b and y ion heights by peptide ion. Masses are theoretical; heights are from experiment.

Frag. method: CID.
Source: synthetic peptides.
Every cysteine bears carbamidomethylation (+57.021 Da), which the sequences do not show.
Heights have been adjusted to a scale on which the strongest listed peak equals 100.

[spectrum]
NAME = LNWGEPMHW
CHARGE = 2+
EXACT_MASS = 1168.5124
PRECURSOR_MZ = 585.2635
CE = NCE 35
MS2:
570.249 100 "y4"
942.393 66 "y7"
756.313 57 "y6"
414.214 29 "b3"
228.134 25 "b2"
600.278 23 "b5"
471.235 22 "b4"
965.430 13 "b8"
205.097 11 "y1"
528.721 10 "y8^2+"
699.292 10 "y5"
483.219 6 "b8^2+"
342.156 5 "y2"
473.197 3 "y3"
1056.436 3 "y8"
828.371 2 "b7"

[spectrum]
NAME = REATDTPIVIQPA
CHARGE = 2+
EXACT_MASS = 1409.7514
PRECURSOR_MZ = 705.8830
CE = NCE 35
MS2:
1224.658 100 "b11"
548.803 52 "b10^2+"
612.833 52 "b11^2+"
983.516 44 "b9"
1096.600 37 "b10"
492.261 30 "b9^2+"
661.359 22 "b12^2+"
884.447 18 "b8"
674.310 16 "b6"
315.166 8 "y3"
737.456 7 "y7"
428.250 5 "y4"
527.319 5 "y5"
442.727 3 "b8^2+"
573.263 3 "b5"
838.503 3 "y8"
640.403 1 "y6"

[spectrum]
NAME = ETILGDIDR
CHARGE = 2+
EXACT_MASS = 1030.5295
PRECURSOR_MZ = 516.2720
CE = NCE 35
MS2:
575.278 100 "y5"
688.362 35 "y6"
403.230 21 "y3"
175.119 18 "y1"
401.227 17 "y7^2+"
290.146 12 "y2"
457.266 12 "b4"
857.425 12 "b8"
344.182 11 "b3"
742.398 10 "b7"
801.446 8 "y7"
451.751 5 "y8^2+"
231.098 4 "b2"
288.143 4 "y5^2+"
344.685 3 "y6^2+"
629.314 2 "b6"

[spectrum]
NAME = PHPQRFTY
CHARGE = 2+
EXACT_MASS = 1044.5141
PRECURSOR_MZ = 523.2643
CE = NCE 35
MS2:
811.410 100 "y6"
235.119 56 "b2"
474.738 13 "y7^2+"
432.727 7 "b7^2+"
406.208 3 "y6^2+"
182.081 2 "y1"
864.448 1 "b7"

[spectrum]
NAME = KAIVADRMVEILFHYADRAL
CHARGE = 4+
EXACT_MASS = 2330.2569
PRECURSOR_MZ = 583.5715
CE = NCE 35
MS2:
735.061 100 "y19^3+"
711.382 46 "y18^3+"
674.356 22 "y11^2+"
708.367 14 "y6"
545.304 9 "y5"
640.665 9 "y16^3+"
423.217 8 "y7^2+"
743.926 8 "b13^2+"
670.392 5 "b12^2+"
596.327 4 "b15^3+"
845.426 4 "y7"
541.973 3 "b14^3+"
609.835 3 "y10^2+"
613.850 3 "b11^2+"
359.240 2 "y3"
474.267 2 "y4"
496.751 2 "y8^2+"
812.456 2 "b14^2+"
992.495 2 "y8"
616.986 1 "y15^3+"
658.349 1 "b17^3+"
710.382 1 "b18^3+"
789.411 1 "y13^2+"

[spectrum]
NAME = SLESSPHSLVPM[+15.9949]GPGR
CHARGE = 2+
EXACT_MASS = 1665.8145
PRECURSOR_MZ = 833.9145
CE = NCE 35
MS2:
630.303 100 "y6"
1037.526 97 "b10"
825.374 35 "b8"
1163.599 25 "y11"
729.371 24 "y7"
929.487 20 "y9"
938.458 19 "b9"
582.303 15 "y11^2+"
669.822 13 "b13^2+"
842.455 10 "y8"
738.342 9 "b7"
718.348 8 "b14^2+"
733.856 7 "y14^2+"
790.398 6 "y15^2+"
1066.546 6 "y10"
567.793 5 "b11^2+"
1281.614 5 "b12"
504.230 4 "b5"
329.193 3 "y3"
386.215 3 "y4"
533.250 3 "y5"
601.283 3 "b6"
1250.631 3 "y12"
1338.636 3 "b13"
330.166 2 "b3"
625.819 2 "y12^2+"
1337.663 2 "y13"
1492.710 2 "b15"
469.733 1 "b9^2+"
1466.706 1 "y14"

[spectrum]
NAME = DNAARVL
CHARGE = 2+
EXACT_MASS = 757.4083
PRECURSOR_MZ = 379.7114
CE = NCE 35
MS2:
529.346 100 "y5"
458.309 86 "y4"
230.077 61 "b2"
387.271 53 "y3"
301.114 43 "b3"
627.321 29 "b6"
132.102 18 "y1"
314.164 16 "b6^2+"
231.170 14 "y2"
322.198 10 "y6^2+"
528.253 8 "b5"
265.176 4 "y5^2+"

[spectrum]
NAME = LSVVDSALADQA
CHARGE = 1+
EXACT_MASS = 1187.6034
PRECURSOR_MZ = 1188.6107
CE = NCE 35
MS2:
1099.563 100 "b11"
971.504 77 "b10"
856.477 39 "b9"
785.440 25 "b8"
672.356 17 "b7"
988.495 14 "y10"
889.426 10 "y9"
790.358 7 "y8"
675.331 5 "y7"
517.262 4 "y5"
588.299 3 "y6"
514.287 2 "b5"
601.319 1 "b6"